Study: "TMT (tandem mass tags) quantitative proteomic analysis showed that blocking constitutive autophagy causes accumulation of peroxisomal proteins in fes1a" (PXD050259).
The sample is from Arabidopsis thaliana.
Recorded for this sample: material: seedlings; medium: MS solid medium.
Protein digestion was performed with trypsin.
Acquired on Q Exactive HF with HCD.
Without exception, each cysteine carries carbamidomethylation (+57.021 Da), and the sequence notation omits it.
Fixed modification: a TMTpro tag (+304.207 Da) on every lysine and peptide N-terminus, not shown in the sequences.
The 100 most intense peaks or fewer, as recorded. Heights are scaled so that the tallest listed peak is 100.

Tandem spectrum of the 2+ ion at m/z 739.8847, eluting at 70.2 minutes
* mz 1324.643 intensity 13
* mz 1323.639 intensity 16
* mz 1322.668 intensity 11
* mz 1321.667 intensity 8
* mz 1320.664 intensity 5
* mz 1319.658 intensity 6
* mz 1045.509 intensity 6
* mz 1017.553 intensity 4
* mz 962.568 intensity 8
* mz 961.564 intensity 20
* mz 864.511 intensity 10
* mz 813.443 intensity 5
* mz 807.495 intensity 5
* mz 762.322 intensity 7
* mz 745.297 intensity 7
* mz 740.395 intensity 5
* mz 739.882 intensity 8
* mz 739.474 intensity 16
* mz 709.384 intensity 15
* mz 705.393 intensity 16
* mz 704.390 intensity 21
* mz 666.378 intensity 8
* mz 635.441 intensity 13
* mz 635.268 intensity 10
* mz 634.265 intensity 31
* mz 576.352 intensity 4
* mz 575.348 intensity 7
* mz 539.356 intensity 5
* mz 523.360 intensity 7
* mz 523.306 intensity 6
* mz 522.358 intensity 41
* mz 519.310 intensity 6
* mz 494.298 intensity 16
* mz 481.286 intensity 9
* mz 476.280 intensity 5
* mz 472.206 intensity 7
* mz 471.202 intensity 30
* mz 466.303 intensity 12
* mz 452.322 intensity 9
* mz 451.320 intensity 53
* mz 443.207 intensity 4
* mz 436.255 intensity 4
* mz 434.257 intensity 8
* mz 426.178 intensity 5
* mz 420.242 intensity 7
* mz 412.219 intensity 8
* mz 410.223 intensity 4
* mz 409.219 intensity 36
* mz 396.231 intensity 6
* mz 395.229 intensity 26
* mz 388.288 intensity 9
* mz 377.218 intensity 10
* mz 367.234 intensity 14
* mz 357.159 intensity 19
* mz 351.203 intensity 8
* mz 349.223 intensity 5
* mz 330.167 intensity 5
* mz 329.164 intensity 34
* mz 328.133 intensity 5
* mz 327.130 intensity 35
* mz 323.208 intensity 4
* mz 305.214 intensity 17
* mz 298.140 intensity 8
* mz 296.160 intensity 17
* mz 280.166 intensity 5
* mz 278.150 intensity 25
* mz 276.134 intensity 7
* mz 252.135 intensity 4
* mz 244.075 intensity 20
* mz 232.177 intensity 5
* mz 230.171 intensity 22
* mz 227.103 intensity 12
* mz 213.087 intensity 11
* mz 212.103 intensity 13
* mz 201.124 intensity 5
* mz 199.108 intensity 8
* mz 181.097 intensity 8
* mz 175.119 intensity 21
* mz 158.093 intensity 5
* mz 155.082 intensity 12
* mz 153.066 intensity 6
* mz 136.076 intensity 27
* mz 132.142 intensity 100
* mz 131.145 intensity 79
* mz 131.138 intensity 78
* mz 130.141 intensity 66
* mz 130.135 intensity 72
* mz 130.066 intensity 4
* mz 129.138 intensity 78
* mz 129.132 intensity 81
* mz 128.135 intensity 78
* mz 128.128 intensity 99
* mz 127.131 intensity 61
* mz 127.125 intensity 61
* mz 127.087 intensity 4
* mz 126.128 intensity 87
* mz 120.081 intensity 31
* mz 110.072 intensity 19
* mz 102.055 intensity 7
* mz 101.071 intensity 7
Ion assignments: y1 = 175.119; y3 = 409.219; y8 = 1045.509; b1 = 434.257; b3 = 709.384; y1-NH3 = 158.093; precursor++ = 739.882; immonium Q = 101.071; immonium E = 102.055; immonium F = 120.081; immonium Y = 136.076; intact tag = 305.214; reporter = 126.128; reporter = 127.125; reporter = 127.131; reporter = 128.128; reporter = 128.135; reporter = 129.132; reporter = 129.138; reporter = 130.135; reporter = 130.141; reporter = 131.138; reporter = 131.145; reporter = 132.142; y3 13C = 410.223
Call: EFQFVDAYR
P(correct): 99%
Could also be: none found
Mods: only the fixed ones; Formula: C63[13C]7H100N14[15N]2O19; Calculated mass: 1477.7526 Da; Explained intensity: 56%; Cleavages seen: 4 of 8; Order not shown by the fragments: F2-Q3, F4-D6, A7-Y8